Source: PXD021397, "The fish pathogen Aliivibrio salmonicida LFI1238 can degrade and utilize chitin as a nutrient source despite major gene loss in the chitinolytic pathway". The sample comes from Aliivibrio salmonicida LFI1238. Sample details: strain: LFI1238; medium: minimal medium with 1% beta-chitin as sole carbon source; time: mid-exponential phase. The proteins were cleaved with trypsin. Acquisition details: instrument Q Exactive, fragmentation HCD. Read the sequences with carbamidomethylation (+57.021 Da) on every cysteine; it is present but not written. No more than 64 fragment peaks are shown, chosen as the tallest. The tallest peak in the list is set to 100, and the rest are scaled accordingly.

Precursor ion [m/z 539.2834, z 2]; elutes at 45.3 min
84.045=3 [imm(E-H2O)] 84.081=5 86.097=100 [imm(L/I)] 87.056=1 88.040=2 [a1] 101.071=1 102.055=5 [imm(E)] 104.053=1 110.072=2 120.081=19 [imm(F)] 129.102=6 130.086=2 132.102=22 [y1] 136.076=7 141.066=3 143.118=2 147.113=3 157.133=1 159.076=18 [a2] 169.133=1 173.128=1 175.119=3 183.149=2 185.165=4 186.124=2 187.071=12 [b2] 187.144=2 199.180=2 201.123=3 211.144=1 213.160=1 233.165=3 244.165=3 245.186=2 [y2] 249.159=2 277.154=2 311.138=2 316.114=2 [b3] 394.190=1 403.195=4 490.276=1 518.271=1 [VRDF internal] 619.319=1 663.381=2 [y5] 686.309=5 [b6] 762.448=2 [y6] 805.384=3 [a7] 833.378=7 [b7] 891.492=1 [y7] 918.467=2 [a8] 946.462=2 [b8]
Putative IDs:
#1 DAEVRDFIL	99%
Formula: C48H76N12O16
Theoretical neutral mass: 1076.5502 Da
Intensity explained: 74%
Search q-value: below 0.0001
From protein: Fructose-1,6-bisphosphatase (glpX, B6EPL8)
Location: 327-335
Species: Aliivibrio salmonicida
Neutral mass: 1076.552 Da
Residues the ladder does not order: D1-A2, R5-D6